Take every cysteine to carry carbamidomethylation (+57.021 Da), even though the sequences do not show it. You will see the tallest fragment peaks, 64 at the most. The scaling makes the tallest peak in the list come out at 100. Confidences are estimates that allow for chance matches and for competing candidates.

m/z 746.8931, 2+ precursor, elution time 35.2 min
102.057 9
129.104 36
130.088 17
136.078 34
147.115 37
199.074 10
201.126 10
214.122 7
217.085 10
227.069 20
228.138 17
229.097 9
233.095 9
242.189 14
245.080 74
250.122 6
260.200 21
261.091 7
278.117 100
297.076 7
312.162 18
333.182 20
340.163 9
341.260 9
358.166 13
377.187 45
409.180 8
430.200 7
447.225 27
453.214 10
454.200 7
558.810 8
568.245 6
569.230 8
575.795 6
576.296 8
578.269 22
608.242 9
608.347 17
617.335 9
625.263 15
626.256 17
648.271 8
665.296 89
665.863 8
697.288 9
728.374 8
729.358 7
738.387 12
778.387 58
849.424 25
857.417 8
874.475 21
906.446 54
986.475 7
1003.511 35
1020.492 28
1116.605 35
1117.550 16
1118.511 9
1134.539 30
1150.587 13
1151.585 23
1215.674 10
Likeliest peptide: YNVLEKENNELK (confidence 99%)
Elemental formula: C65H105N17O23
Theoretical neutral mass: 1491.7569 Da
Precursor error: +9.9 ppm
Explained intensity: 39%
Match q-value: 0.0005
Protein match: Uncharacterized protein (CKN69_04945, A0A7Z8G5R7)
Position in protein: 161-172
Residues whose order the peaks leave open: Y1-N2, K6-E7, N8-E10
Peaks accounted for: b2 278.117, b3 377.187, y1 147.115, y1-H2O 129.104, y9 1116.605, y8 1003.511, Y immonium 136.078, y7 874.475, y2 260.200, y10++ 608.347, y1-NH3 130.088, y2-H2O 242.189, p-NH3++ 738.387, y10 1215.674, y5 617.335, E immonium 102.057, y9++ 558.810, y6-H2O 728.374, y6-NH3 729.358, b2-NH3 261.091, a2 250.122
Likely also present: EDINNGAISMNGEK (2+), giving b2 245.080, y3 333.182, b3 358.166, y4 447.225, y5 578.269, y7 778.387, y8 849.424, y9 906.446, y10 1020.492, y11 1134.539

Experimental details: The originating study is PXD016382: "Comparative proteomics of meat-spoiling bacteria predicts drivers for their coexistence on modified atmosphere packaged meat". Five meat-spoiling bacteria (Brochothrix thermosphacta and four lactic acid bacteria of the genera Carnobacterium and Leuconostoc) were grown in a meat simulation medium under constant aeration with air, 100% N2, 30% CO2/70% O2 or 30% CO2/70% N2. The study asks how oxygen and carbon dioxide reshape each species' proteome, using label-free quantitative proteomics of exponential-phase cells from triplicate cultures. The sample: material: bacterial cells; medium: meat simulation medium; time: exponential growth phase. Digestion was done with trypsin. Data were collected with HCD fragmentation on Q Exactive HF-X.